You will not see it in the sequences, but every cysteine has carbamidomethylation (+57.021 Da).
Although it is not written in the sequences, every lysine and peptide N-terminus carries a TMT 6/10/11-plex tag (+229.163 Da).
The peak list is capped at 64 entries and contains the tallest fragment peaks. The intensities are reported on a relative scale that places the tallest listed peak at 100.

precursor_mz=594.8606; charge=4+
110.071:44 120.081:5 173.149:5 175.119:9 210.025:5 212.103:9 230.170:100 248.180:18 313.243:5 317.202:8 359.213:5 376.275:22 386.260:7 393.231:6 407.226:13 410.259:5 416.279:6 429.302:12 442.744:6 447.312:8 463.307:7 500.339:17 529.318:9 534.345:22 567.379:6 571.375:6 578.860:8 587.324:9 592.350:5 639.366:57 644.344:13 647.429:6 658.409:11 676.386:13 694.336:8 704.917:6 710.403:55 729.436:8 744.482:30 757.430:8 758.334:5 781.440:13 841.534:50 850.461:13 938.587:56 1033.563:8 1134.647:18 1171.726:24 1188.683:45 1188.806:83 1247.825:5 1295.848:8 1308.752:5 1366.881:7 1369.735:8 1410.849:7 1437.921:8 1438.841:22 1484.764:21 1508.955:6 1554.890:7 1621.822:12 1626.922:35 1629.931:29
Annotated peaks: 376.28 = y1, 447.31 = y2, 534.35 = y3, 647.43 = y4, 744.48 = y5, 841.53 = y6, 938.59 = y7, 1295.85 = y8, 1366.88 = y9, 1437.92 = y10, 1508.96 = y11, 317.20 = b1, 639.37 = b5, 710.40 = b6, 781.44 = b7, 1438.84 = b12, 429.30 = y2-H2O, 850.46 = b8-H2O, 386.26 = a2, 1410.85 = a12, 500.34 = AAK internal, 571.38 = AAAK internal, 230.17 = whole tag
Matches:
- SPPGAAASAAAKPPPLSAK 0.99
Modified residues: only the fixed ones | Calculated monoisotopic mass: 2375.4145 Da | Mass error: -0.5 ppm | Intensity explained: 49% | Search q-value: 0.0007 | Taxon: Homo sapiens

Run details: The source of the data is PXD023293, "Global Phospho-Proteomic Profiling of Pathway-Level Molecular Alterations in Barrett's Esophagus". In terms of species, the sample is from Homo sapiens. Conditions of this sample: material: esophageal biopsy; multiplexed: Barrett's esophagus, paired adjacent normal and non-Barrett's control biopsies. Proteolysis was carried out with trypsin. These spectra were measured on Q Exactive HF-X. Fragment peaks have been charge-reduced to 1+ wherever their charge could be determined.